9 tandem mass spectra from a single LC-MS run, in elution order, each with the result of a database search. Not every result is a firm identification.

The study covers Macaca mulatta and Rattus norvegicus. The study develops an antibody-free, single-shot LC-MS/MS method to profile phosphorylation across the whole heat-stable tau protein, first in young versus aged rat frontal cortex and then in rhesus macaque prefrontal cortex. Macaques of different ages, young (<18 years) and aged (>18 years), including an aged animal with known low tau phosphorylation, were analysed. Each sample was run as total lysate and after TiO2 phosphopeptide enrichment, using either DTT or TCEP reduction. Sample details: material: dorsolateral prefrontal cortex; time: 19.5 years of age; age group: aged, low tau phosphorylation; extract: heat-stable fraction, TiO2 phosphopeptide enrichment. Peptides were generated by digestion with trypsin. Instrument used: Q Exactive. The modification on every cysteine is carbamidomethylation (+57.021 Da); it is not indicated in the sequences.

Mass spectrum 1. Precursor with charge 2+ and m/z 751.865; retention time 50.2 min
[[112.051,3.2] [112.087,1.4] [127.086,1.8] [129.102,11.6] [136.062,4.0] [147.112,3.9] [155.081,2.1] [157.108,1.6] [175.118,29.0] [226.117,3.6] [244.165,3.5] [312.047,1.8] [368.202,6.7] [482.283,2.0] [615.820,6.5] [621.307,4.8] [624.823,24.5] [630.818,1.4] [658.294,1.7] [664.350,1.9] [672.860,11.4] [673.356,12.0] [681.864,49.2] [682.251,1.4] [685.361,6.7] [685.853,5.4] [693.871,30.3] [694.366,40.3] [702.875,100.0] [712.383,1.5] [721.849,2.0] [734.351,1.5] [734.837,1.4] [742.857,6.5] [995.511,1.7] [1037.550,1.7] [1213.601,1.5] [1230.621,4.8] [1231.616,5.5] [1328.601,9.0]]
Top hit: GPGRPSS[Phospho]PQRLDR
Conf.: 65%
Close rivals: GPGRPS[Phospho]SPQRLDR, probability 25%
Neutral mass: 1501.715 Da
Annotation under the best match:
112.087 → R-NH3 immonium
127.086 → a2
155.081 → b2
157.108 → y1-H2O
175.118 → y1
226.117 → PQ internal
368.202 → b4
615.820 → b12-H3PO4^2+
621.307 → b7-H3PO4
702.875 → precursor-H3PO4^2+
742.857 → precursor-H2O^2+
1037.550 → y9-H3PO4
1213.601 → b11
1230.621 → b12-H3PO4
1231.616 → b12-H3PO4 isotope
1328.601 → b12

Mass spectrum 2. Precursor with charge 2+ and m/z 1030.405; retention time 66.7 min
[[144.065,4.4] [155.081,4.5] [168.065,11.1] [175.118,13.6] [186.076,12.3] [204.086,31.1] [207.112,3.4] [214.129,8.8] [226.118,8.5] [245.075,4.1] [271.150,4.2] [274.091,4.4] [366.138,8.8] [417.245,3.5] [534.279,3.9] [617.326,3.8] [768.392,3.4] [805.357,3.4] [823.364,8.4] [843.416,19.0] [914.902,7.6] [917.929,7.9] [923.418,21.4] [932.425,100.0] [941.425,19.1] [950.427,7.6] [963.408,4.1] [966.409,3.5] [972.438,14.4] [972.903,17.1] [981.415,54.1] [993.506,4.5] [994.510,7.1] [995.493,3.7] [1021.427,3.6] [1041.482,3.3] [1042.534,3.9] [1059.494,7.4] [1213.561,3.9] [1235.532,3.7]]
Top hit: GRGPPS[Phospho]SSDS[Phospho]EPEAELER
Conf.: 25%
Close rivals: GRGPPSSS[Phospho]DS[Phospho]EPEAELER, probability 15%; GRGPPSS[Phospho]SDS[Phospho]EPEAELER, probability 15%; GRGPPS[Phospho]SS[Phospho]DSEPEAELER, probability 10%; something unlisted, probability 35%
Neutral mass: 2058.795 Da
Annotation under the best match:
175.118 → y1
214.129 → b2
271.150 → b3
417.245 → y3
534.279 → b6-H3PO4
617.326 → y5
823.364 → b9-H3PO4
843.416 → y7
981.415 → precursor-H3PO4^2+
1041.482 → y9-H3PO4

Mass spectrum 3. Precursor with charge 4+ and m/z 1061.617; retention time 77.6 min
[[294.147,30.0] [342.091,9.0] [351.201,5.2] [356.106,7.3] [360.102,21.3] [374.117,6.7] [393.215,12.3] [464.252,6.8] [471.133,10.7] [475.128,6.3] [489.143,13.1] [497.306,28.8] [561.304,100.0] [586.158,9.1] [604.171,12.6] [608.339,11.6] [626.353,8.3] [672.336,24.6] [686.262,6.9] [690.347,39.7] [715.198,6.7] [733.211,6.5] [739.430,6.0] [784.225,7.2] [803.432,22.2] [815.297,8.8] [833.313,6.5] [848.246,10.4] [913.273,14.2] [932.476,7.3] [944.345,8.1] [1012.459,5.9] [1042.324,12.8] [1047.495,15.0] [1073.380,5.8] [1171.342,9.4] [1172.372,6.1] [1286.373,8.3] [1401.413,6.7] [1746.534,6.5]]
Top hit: KEDS[Phospho]DEEEEDDSEEDDEDDEDEDEDEDEIEPAVM[Oxidation]K
Conf.: 90%
Neutral mass: 4242.439 Da
Annotation:
294.147 → y2
342.091 → EDD-H2O internal
356.106 → DEE-H2O internal
360.102 → EDD internal
374.117 → DEE internal
393.215 → y3
464.252 → y4
475.128 → DDED internal
489.143 → EEDD internal
497.306 → y5-CH4SO
561.304 → y5
672.336 → y6-H2O
686.262 → b6-H3PO4
690.347 → y6
739.430 → y7-CH4SO
784.225 → b6
803.432 → y7
815.297 → b7-H3PO4
913.273 → b7
932.476 → y8
944.345 → b8-H3PO4
1042.324 → b8
1047.495 → y9
1073.380 → b9-H3PO4
1286.373 → b10
1401.413 → b11
1746.534 → b14

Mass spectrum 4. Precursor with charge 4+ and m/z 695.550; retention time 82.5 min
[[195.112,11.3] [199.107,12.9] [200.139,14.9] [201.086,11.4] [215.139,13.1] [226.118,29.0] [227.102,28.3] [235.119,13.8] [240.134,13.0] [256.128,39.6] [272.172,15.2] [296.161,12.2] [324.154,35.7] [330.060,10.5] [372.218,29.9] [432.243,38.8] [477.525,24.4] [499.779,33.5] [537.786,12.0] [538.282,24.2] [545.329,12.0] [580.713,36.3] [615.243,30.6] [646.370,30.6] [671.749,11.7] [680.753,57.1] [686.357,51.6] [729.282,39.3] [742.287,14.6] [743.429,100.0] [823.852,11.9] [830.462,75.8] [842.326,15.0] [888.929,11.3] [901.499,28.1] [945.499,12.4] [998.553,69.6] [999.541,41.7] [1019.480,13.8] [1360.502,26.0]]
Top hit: AEPHSEDDSHDAS[Phospho]PPEPASPTIGLDK
Conf.: 50%
Close rivals: AEPHS[Phospho]EDDSHDASPPEPASPTIGLDK, probability 25%; AEPHSEDDS[Phospho]HDASPPEPASPTIGLDK, probability 15%
Neutral mass: 2778.171 Da
Annotation under the best match:
195.112 → PP internal
199.107 → PT internal
201.086 → b2
215.139 → TI internal
227.102 → EP internal
235.119 → PH internal
256.128 → PAS internal
324.154 → PPE internal
372.218 → y7^2+
432.243 → y4
499.779 → y10^2+
545.329 → y5
680.753 → b13-H3PO4^2+
729.282 → b14-H3PO4^2+
743.429 → y7
830.462 → y8
842.326 → b16-H3PO4^2+
901.499 → y9
998.553 → y10
1360.502 → b13-H3PO4

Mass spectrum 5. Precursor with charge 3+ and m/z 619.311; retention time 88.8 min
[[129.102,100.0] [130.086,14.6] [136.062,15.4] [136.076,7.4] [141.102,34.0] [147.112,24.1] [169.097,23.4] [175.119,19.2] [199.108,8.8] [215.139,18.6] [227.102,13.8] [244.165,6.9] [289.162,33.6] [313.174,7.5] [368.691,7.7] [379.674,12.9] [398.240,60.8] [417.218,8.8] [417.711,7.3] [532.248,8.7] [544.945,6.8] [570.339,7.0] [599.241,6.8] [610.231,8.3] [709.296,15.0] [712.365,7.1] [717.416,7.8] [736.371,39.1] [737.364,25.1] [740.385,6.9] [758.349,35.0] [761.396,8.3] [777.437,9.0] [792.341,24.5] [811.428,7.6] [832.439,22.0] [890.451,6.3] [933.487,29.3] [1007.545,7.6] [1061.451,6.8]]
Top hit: RS[Phospho]TQGVTLTDLKEAEK
Conf.: 60%
Close rivals: RST[Phospho]QGVTLTDLKEAEK, probability 30%
Neutral mass: 1854.911 Da
Annotation under the best match:
129.102 → y1-H2O
130.086 → y1-NH3
147.112 → y1
610.231 → b5
709.296 → b6
712.365 → b7-H3PO4
717.416 → y6
792.341 → b7-H2O
832.439 → y7
933.487 → y8

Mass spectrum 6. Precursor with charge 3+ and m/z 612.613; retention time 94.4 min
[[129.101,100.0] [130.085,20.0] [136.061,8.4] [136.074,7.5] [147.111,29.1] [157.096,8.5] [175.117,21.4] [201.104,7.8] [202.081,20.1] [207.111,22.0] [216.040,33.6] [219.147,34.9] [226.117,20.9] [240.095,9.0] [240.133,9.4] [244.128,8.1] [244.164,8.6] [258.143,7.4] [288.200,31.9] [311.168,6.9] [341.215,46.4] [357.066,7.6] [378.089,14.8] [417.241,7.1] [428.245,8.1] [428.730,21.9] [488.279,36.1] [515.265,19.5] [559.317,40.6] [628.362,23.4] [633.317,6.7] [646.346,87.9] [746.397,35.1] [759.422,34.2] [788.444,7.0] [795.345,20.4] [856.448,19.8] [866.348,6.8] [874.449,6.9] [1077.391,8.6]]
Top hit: S[Phospho]PSDLSPESPMLSSPPK
Conf.: 40%
Close rivals: SPSDLS[Phospho]PESPMLSSPPK, probability 35%; SPSDLSPES[Phospho]PMLSSPPK, probability 5%; something unlisted, probability 20%
Neutral mass: 1834.817 Da
Annotation under the best match:
129.101 → y1-H2O
130.085 → y1-NH3
147.111 → y1
244.164 → y2
258.143 → y5^2+
341.215 → y3
428.245 → y4
428.730 → y8^2+
628.362 → y6
795.345 → b8-H3PO4
856.448 → y8

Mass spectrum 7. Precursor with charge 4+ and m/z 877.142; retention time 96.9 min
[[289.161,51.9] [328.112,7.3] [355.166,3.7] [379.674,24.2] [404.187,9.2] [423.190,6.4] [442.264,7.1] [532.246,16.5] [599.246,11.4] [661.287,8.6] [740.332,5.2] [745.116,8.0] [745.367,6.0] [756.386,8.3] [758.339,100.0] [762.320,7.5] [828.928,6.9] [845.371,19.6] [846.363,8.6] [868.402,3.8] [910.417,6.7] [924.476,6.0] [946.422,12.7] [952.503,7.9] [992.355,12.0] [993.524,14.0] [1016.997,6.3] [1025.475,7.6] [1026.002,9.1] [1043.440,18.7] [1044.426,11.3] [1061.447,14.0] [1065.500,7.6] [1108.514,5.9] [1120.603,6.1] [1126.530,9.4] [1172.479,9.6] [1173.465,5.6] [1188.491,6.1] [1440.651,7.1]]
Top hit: ETS[Phospho]PTREEPVGEQKELAPAWEDTSPEQDNR
Conf.: 70%
Close rivals: ET[Phospho]SPTREEPVGEQKELAPAWEDTSPEQDNR, probability 10%; ETSPT[Phospho]REEPVGEQKELAPAWEDTSPEQDNR, probability 10%
Neutral mass: 3504.539 Da
Annotation under the best match:
289.161 → y2
379.674 → y6^2+
404.187 → y3
423.190 → y7^2+
442.264 → KELA internal
532.246 → y4
599.246 → PAWED internal
661.287 → y5
740.332 → y6-H2O
758.339 → y6
845.371 → y7
946.422 → y8
1043.440 → y9-H2O
1044.426 → y9-NH3
1061.447 → y9
1108.514 → b10-H3PO4
1172.479 → y10-H2O
1173.465 → y10-NH3
1188.491 → b10-H2O

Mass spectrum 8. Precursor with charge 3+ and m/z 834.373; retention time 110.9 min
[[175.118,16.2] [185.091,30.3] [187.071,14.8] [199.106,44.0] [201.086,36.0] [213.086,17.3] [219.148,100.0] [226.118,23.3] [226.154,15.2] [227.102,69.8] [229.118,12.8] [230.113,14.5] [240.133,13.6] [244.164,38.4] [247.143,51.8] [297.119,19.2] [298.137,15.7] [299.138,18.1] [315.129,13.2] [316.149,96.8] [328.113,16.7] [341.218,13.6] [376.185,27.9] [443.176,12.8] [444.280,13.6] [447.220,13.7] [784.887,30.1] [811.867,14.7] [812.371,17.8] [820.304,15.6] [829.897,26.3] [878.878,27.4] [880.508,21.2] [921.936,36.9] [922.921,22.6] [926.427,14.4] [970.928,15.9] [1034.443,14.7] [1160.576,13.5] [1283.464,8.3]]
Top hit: FVEANPSPDASQHSSFFIES[Phospho]PK
Conf.: 85%
Close rivals: something unlisted, probability 15%
Neutral mass: 2500.097 Da
Annotation:
219.148 → a2
226.154 → y2-H2O
244.164 → y2
247.143 → b2
297.119 → EAN-H2O internal
315.129 → EAN internal
376.185 → b3
447.220 → b4
829.897 → y15-H3PO4^2+
878.878 → y15^2+
921.936 → y17-H3PO4^2+
970.928 → y17^2+
1034.443 → y8
1160.576 → y10-H3PO4

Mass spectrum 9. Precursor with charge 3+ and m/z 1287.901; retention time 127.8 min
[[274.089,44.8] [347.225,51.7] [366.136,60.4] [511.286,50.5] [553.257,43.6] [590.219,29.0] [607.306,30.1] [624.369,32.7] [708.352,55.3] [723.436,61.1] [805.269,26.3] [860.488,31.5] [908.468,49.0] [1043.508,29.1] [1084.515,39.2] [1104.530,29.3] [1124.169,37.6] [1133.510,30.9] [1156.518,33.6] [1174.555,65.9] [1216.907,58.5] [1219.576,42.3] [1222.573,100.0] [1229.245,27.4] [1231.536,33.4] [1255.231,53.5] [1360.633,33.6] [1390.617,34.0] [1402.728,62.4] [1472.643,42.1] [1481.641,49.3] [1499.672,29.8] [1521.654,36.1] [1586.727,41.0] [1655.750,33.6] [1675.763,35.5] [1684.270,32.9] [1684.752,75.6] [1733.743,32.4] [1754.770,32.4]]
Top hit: VAKPDLVHQEAVDKEESYES[Phospho]S[Phospho]GEHESLTMESLK
Conf.: 40%
Close rivals: VAKPDLVHQEAVDKEES[Phospho]YESS[Phospho]GEHESLTMESLK, probability 15%; VAKPDLVHQEAVDKEES[Phospho]YES[Phospho]SGEHESLTMESLK, probability 10%; VAKPDLVHQEAVDKEESY[Phospho]ESS[Phospho]GEHESLTMESLK, probability 5%; something unlisted, probability 30%
Neutral mass: 3860.681 Da
Annotation under the best match:
347.225 → y3
511.286 → b5
607.306 → y5
624.369 → b6
708.352 → y6
723.436 → b7
860.488 → b8
908.468 → y8
1084.515 → b19^2+
1174.555 → y10
1255.231 → precursor-H3PO4^3+
1360.633 → y12
1402.728 → b13
1684.752 → y29-H3PO4^2+